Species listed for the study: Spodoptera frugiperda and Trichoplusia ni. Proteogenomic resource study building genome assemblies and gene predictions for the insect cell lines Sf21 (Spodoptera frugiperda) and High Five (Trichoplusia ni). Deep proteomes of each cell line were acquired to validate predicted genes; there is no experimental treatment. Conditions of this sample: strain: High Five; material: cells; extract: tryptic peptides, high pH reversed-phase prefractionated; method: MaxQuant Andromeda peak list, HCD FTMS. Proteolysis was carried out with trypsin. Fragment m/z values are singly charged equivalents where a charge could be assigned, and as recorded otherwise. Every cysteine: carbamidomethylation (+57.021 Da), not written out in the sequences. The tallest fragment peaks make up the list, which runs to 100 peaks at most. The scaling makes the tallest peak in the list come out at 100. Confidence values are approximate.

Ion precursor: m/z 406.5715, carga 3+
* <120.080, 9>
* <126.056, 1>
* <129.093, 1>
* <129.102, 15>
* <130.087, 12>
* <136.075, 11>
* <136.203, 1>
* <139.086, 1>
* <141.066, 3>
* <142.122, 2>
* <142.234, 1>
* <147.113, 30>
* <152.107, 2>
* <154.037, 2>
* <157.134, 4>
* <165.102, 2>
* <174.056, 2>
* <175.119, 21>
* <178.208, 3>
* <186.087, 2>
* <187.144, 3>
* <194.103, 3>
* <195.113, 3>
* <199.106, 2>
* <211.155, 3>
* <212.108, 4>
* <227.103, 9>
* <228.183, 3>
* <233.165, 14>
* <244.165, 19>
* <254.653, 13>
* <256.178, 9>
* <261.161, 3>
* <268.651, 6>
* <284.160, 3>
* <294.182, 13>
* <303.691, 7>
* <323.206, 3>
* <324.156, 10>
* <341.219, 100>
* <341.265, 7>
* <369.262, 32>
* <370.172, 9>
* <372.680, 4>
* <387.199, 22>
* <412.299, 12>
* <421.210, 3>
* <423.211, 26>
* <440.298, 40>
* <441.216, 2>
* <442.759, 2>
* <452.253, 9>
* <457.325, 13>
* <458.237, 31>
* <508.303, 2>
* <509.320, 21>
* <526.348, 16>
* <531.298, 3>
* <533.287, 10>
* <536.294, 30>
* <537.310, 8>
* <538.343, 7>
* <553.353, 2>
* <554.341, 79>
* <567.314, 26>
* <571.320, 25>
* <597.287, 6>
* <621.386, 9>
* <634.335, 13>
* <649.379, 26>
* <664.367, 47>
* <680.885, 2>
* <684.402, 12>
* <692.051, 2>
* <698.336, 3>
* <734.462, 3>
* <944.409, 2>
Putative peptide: RVLANPPEPPK, high
Modifications: none
Monoisotopic mass: 1216.6928 Da
Matched intensity: 54%
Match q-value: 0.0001
Assignments:
120.080	b2-NH3++
129.102	y1-H2O+
130.087	y1-NH3+
147.113	y1+
186.087	AN internal
195.113	PP internal
199.106	PE-CO internal
227.103	PE internal
228.183	a2+
244.165	y2+
256.178	b2+
284.160	y5++
323.206	y3-H2O+
324.156	PPE internal
341.219	y3+
341.265	a3+
369.262	b3+
421.210	PPEP internal
440.298	b4+
452.253	y4-H2O+
526.348	a5+
531.298	y10++
537.310	b5-NH3+
554.341	b5+
567.314	y5+
664.367	y6+